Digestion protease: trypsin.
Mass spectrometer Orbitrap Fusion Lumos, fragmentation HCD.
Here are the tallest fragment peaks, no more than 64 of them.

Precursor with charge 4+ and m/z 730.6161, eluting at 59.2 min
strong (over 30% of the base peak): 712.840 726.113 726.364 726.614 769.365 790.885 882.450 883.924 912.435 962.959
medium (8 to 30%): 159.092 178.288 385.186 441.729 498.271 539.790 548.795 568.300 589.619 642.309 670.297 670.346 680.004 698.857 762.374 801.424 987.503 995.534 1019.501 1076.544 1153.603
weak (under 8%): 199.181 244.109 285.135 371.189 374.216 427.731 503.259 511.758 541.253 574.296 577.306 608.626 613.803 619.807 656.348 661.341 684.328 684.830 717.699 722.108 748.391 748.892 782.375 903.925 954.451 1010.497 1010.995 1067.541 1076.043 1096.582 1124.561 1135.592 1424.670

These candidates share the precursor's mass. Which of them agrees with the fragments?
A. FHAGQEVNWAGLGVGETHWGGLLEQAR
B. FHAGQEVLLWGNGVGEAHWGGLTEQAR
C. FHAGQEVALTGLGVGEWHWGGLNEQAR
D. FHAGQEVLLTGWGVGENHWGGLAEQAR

D = FHAGQEVLLTGWGVGENHWGGLAEQAR. b and y ions matched to peaks: 12 for A, 18 for B, 9 for C and 38 for D.

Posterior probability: 99%
Assigned peaks: {"imm(W)": 159.092, "int GW": 244.109, "b2": 285.135, "y3": 374.216, "b7 2+": 385.186, "b8 2+": 441.729, "b9 2+": 498.271, "y4": 503.259, "b10-H2O 2+": 539.790, "b5": 541.253, "b10 2+": 548.795, "b11-H2O 2+": 568.300, "y5": 574.296, "b11 2+": 577.306, "y16 3+": 589.619, "y17 3+": 608.626, "y11 2+": 619.807, "y18 3+": 642.309, "b12-H2O 2+": 661.341, "b6": 670.297, "b12 2+": 670.346, "y19 3+": 680.004, "y12 2+": 684.328, "y12 2+ M+1": 684.830, "b13 2+": 698.857, "y13 2+": 712.840, "y20 3+": 717.699, "p-H2O 4+": 726.113, "p-NH3 4+": 726.364, "p-NH3 4+ M+1": 726.614, "b14 2+": 748.391, "b14 2+ M+1": 748.892, "y14 2+": 762.374, "b7": 769.365, "y15-NH3 2+": 782.375, "y15 2+": 790.885, "y8": 801.424, "b8": 882.450, "y16 2+": 883.924, "y17-NH3 2+": 903.925, "y17 2+": 912.435, "y18-NH3 2+": 954.451, "y18 2+": 962.959, "y9": 987.503, "b9": 995.534, "y19-H2O 2+": 1010.497, "y19-NH3 2+": 1010.995, "y19 2+": 1019.501, "y20 2+": 1076.043, "y20 2+ M+1": 1076.544, "b10": 1096.582, "y10": 1124.561, "b11-H2O": 1135.592, "b11": 1153.603, "y13": 1424.670}